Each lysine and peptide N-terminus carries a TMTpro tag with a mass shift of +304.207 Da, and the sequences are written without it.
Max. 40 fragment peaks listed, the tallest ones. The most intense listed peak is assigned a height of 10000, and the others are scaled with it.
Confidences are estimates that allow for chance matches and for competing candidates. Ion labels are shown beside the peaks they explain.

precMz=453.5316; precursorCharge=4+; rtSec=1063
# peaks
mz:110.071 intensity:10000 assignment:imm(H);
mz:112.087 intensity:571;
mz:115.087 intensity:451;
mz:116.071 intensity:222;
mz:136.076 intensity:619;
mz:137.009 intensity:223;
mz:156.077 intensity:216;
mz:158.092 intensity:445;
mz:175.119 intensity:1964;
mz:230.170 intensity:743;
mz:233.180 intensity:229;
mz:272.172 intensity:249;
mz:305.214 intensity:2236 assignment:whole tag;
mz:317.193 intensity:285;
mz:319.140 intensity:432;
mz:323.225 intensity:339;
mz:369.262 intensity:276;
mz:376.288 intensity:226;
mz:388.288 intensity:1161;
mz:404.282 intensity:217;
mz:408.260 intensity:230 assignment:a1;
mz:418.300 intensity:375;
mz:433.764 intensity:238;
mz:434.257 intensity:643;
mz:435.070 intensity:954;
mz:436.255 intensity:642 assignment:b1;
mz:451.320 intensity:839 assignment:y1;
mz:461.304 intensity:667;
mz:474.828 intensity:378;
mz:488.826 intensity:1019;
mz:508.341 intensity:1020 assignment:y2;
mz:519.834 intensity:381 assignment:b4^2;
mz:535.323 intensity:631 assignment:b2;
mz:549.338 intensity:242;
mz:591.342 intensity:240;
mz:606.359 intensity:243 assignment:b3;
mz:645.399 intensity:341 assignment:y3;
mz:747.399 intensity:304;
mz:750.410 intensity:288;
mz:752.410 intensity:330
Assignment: MVAKQHGK - high
Modified residues: only the fixed ones | Monoisotopic mass: 1810.1069 Da | Backbone bonds with an ion: 7 of 7 | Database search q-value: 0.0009 | Protein's organism: Homo sapiens | Observed mass: 1810.097 Da | Order not fixed by the main ion series: none

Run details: Organism(s): Homo sapiens. Sample conditions: strain: LNCaP; material: nuclear lysate. The protein sample was treated with trypsin for digestion. Acquisition: HCD on Orbitrap Exploris 480.